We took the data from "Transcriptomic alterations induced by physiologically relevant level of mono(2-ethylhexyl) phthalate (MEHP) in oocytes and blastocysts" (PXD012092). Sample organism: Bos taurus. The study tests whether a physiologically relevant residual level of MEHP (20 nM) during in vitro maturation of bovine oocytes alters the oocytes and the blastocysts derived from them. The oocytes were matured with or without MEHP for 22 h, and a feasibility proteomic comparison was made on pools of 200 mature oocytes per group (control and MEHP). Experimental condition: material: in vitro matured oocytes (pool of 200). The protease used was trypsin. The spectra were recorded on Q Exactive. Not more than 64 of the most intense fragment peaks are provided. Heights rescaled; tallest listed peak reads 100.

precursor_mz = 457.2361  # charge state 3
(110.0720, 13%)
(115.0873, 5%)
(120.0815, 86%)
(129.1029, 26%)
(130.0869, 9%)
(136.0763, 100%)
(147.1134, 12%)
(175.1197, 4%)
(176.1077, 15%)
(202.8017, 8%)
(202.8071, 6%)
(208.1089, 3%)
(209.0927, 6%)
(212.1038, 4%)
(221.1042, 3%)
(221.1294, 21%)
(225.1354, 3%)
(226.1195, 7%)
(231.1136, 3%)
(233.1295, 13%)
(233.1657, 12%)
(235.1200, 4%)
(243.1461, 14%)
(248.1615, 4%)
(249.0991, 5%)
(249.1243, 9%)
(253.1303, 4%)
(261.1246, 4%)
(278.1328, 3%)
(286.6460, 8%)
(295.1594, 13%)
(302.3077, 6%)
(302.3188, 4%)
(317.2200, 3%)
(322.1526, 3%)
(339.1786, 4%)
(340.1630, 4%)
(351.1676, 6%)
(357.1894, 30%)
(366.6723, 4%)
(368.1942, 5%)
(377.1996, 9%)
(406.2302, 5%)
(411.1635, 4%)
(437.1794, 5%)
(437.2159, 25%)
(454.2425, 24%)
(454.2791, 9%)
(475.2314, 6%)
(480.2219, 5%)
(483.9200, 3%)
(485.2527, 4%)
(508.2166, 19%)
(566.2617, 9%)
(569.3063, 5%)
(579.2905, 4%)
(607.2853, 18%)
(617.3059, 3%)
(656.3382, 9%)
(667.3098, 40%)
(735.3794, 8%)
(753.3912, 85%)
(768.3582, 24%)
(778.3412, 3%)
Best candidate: NKNPYPSDHAVK (99%)
Mods: none
Molecular formula: C60H92N18O19
Mass error: +5.7 ppm
Explained intensity: 58%
Residues whose order the peaks leave open: N1-K2, A10-V11
Matched peaks: {"imm H": 110.0720, "y1-18": 129.1029, "y1-17": 130.0869, "imm Y": 136.0763, "y1": 147.1134, "internal-NP": 212.1038, "b2-18": 225.1354, "b2-17": 226.1195, "internal-PY-28": 233.1295, "b2": 243.1461, "internal-PY": 261.1246, "y3": 317.2200, "b3-18": 339.1786, "b3-17": 340.1630, "b3": 357.1894, "y7-18^2": 368.1942, "y7^2": 377.1996, "internal-SDHA": 411.1635, "internal-PSDH": 437.1794, "b4-17": 437.2159, "b4": 454.2425, "y4": 454.2791, "internal-PSDHA": 508.2166, "y5": 569.3063, "internal-PSDHAV": 607.2853, "b5": 617.3059, "y6": 656.3382, "y7-18": 735.3794, "y7": 753.3912}